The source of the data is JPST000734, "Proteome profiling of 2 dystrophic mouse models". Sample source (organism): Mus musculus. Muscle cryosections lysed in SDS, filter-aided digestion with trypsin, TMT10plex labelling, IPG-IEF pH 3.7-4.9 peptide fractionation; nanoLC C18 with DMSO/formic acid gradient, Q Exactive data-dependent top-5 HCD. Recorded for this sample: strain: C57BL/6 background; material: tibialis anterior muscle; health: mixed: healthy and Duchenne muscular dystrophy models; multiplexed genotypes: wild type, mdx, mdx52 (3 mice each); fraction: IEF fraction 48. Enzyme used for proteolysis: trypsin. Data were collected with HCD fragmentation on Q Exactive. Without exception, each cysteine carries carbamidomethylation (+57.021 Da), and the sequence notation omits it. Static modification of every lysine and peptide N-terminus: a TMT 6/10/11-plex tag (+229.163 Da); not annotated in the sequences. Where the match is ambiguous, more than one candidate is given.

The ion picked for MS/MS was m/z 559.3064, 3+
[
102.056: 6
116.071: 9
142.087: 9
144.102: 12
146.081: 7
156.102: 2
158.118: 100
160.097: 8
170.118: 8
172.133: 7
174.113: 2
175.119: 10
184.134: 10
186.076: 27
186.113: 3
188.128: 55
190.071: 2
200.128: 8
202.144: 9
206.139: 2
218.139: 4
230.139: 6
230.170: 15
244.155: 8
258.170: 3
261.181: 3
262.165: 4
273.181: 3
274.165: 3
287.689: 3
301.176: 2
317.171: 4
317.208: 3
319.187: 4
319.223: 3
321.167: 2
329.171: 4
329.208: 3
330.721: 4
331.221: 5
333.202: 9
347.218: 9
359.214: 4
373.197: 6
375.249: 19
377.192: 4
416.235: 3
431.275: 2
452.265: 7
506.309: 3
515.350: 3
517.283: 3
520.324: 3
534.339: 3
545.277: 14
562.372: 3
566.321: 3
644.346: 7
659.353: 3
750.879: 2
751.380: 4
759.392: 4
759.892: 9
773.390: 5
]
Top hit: EGEVENEQKR
How sure: 0.80
Also possible: nothing close
Observed mass: 1674.897 Da
Labelled peaks: 102.056 imm(E); 175.119 y1; 230.170 whole tag; 330.721 y3 2+; 331.221 a1; 359.214 b1; 416.235 b2; 452.265 y5 2+; 515.350 y2-NH3; 517.283 a3; 545.277 b3; 566.321 y7 2+; 644.346 b4; 659.353 y9 2+; 773.390 b5